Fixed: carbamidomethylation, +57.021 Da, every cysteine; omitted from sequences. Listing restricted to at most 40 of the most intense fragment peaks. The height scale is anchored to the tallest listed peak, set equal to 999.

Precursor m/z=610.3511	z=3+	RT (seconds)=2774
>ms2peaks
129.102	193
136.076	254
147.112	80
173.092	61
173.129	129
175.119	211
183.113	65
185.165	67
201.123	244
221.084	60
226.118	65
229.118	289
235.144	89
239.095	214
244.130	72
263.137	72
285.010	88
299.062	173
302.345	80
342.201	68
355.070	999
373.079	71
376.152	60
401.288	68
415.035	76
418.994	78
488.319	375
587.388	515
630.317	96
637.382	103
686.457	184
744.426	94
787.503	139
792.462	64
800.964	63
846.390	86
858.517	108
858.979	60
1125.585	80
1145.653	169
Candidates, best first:
1. IDIVDKGTEATVVSILR, probability 0.99
Modifications: none
Calculated monoisotopic mass: 1828.0306 Da
Matched intensity: 46%
Backbone bonds with an ion: 10 of 16
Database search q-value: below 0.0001
Precursor neutral mass: 1828.031 Da
Residues whose order the peaks leave open: I1-D2, V4-D5, G7-A10
Fragment annotation:
| m/z | ion |
|---|---|
| 175.119 | y1 |
| 401.288 | y3 |
| 488.319 | y4 |
| 587.388 | y5 |
| 686.457 | y6 |
| 787.503 | y7 |
| 1145.653 | y11 |
| 637.382 | y12^2 |
| 744.426 | y14^2 |
| 800.964 | y15^2 |
| 229.118 | b2 |
| 342.201 | b3 |
| 792.462 | y15-NH3^2 |
| 1125.585 | b11-H2O |
| 201.123 | a2 |
| 173.092 | internal AT |
| 244.130 | internal DK |

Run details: Species sampled: Giardia duodenalis assemblage B. Recorded for this sample: strain: WBC6; material: trophozoites; genotype: wild type (untransfected); medium: modified TYI-S-33. Digestion was done with trypsin. Run on Q Exactive HF, fragmented with HCD.